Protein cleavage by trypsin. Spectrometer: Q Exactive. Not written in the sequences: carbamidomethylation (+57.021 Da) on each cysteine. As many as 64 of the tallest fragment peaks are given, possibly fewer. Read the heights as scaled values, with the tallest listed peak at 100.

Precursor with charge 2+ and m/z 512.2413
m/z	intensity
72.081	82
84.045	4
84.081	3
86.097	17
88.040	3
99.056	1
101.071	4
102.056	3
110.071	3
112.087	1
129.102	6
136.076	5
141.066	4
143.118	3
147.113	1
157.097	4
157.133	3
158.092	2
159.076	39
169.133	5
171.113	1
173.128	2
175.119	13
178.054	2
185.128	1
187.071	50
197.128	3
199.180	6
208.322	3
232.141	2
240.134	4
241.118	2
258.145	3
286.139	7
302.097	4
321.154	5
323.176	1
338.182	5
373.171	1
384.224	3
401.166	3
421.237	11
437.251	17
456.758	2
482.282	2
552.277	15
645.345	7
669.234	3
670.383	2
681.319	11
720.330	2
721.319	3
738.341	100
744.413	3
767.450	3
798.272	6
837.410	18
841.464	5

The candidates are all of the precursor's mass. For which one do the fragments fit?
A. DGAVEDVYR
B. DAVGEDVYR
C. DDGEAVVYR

Choice B, DAVGEDVYR.

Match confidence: 0.99
Peak identities: 72.08 (imm. V) | 84.05 (imm. E-H2O) | 88.04 (a1) | 102.06 (imm. E) | 112.09 (imm. R-NH3) | 129.10 (int VG-CO) | 136.08 (imm. Y) | 143.12 (int AV-CO) | 157.10 (int VG) | 158.09 (y1-NH3) | 159.08 (a2) | 171.11 (int AV) | 175.12 (y1) | 187.07 (b2) | 258.15 (a3) | 286.14 (b3) | 302.10 (int GED) | 321.15 (y2-NH3) | 338.18 (y2) | 401.17 (int VGED) | 437.25 (y3) | 552.28 (y4) | 681.32 (y5) | 720.33 (y6-H2O) | 721.32 (y6-NH3) | 738.34 (y6) | 837.41 (y7)